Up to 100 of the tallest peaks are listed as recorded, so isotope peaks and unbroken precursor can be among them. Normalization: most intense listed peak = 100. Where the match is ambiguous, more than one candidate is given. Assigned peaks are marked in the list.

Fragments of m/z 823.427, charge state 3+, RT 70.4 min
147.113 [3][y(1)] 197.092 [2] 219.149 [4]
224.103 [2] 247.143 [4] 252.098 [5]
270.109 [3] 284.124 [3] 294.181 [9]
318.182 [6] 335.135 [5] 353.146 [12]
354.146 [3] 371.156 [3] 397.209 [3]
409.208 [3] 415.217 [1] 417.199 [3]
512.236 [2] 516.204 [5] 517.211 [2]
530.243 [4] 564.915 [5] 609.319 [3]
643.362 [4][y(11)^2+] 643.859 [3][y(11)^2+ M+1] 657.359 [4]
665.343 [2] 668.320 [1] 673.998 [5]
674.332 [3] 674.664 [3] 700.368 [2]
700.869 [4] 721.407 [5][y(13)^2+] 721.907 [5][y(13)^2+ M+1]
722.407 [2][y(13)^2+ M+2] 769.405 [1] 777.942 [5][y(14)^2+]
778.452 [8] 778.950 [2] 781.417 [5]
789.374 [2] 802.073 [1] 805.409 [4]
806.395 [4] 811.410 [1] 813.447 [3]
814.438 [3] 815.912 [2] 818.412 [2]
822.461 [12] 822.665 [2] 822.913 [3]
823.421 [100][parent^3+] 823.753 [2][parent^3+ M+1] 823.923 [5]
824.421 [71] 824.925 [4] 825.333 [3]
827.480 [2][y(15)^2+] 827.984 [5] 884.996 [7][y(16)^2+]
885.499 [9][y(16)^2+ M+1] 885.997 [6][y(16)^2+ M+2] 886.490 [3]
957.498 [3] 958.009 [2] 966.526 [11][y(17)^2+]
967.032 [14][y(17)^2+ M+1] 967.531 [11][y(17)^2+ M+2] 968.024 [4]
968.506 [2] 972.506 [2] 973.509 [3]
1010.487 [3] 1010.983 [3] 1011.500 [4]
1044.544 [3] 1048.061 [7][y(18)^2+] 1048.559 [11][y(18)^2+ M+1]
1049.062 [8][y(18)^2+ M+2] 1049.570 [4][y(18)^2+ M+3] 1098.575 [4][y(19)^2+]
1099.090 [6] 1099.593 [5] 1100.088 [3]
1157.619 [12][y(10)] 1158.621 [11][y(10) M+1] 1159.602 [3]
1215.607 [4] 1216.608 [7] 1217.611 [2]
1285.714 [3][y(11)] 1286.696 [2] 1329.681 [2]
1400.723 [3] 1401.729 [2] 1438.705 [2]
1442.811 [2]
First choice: [Acetyl]-ETTYYDVLGVKPNATQEELKK 0.99
Mods: acetylation on the N-terminus; Elemental formula: C110H174N26O38; Backbone bonds with an ion: 10 of 20; Protein: DnaJ homolog subfamily A member 1 (DNAJA1, P31689); Taxon: Homo sapiens

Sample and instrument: The biological source of the sample is Homo sapiens. Conditions of this sample: strain: NB4; material: cells; medium: RPMI-1640; method: label-free nanoLC-MS/MS, Q Exactive, Top10 HCD. The protease here was trypsin. Which fragmentation method? HCD.